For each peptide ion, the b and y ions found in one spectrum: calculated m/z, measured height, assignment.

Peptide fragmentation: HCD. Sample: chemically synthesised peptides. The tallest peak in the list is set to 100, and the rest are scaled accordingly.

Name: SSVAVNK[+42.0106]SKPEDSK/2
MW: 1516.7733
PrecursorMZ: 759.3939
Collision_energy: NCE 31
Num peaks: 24
147.113 12 y1
175.071 12 b2
234.145 67 y2
274.140 55 b3
345.177 81 b4
349.172 14 y3
444.245 15 b5
537.775 16 y9^2+
575.267 97 y5
587.309 22 y10^2+
622.828 40 y11^2+
672.362 23 y12^2+
703.362 26 y6
715.878 4 y13^2+
728.394 17 b7
790.394 50 y7
815.426 4 b8
943.521 3 b9
960.500 32 y8
1074.543 100 y9
1169.616 4 b11
1173.611 46 y10
1244.648 40 y11
1284.643 32 b12

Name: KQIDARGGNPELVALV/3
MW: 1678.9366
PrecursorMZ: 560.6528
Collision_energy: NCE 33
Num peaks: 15
118.086 23 y1
231.170 22 y2
257.161 1 b2
302.207 2 y3
370.245 1 b3
470.752 13 b9^2+
485.272 3 b4
519.278 3 b10^2+
583.799 66 b11^2+
640.341 100 b12^2+
689.875 47 b13^2+
725.394 29 b14^2+
781.936 2 b15^2+
940.496 2 b9
1166.591 2 b11

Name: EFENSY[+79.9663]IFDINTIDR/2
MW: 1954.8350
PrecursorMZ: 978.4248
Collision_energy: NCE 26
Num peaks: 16
175.119 16 y1
277.118 6 b2
290.146 19 y2
403.230 6 y3
504.278 14 y4
520.204 6 b4
618.321 62 y5
731.405 23 y6
846.432 56 y7
850.266 7 b6
963.350 6 b7
993.500 100 y8
1106.584 65 y9
1349.614 27 y10
1436.646 25 y11
1550.689 16 y12

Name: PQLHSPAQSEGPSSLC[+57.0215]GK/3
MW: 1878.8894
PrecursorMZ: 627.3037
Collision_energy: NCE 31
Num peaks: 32
147.113 35 y1
204.134 16 y2
226.119 31 b2
282.150 10 b5^2+
330.677 9 b6^2+
339.203 13 b3
364.165 48 y3
366.195 25 b7^2+
374.687 39 y7^2+
403.197 19 y8^2+
430.225 38 b8^2+
473.741 16 b9^2+
476.262 13 b4
477.249 19 y4
538.262 14 b10^2+
563.294 47 b5
564.281 40 y5
566.773 13 b11^2+
575.264 7 y11^2+
615.299 15 b12^2+
651.313 45 y6
659.309 20 y13^2+
731.383 34 b7
748.366 75 y7
805.387 100 y8
859.442 17 b8
934.430 19 y9
946.474 12 b9
1021.462 38 y10
1075.517 7 b10
1132.538 18 b11
1149.521 4 y11

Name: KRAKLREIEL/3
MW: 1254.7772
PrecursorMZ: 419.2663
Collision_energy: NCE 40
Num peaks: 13
132.102 65 y1
242.671 2 b4^2+
285.203 7 b2
299.213 2 b5^2+
356.240 18 b3
377.264 37 b6^2+
441.785 100 b7^2+
484.335 87 b4
498.327 21 b8^2+
562.849 23 b9^2+
597.419 8 b5
659.372 2 y5
772.456 2 y6

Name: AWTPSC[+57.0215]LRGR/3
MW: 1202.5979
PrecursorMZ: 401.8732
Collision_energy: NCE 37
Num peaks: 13
175.119 24 y1
232.140 16 y2
251.166 3 y4^2+
258.124 29 b2
331.182 6 y5^2+
374.698 27 y6^2+
423.224 100 y7^2+
456.224 1 b4
473.748 23 y8^2+
501.326 1 y4
661.356 5 y5
748.388 7 y6
845.441 3 y7

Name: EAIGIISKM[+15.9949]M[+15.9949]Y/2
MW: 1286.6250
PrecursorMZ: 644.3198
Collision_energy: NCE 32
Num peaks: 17
182.081 5 y1
201.087 100 b2
314.171 14 b3
329.117 12 y2
371.193 47 b4
402.685 4 y6^2+
459.227 1 y7^2+
476.152 44 y3
484.277 14 b5
544.280 2 y9^2+
597.361 2 b6
604.247 27 y4
691.279 76 y5
804.363 69 y6
917.447 8 y7
974.469 35 y8
1087.553 4 y9

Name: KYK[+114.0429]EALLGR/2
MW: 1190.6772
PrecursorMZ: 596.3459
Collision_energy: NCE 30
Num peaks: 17
175.119 14 y1
232.140 23 y2
292.166 15 b2
345.224 16 y3
450.767 20 y7^2+
458.309 13 y4
529.346 38 y5
532.298 45 y8^2+
534.303 17 b3
658.388 72 y6
663.346 9 b4
734.383 6 b5
847.467 14 b6
900.526 91 y7
960.551 12 b7
1017.573 5 b8
1063.589 100 y8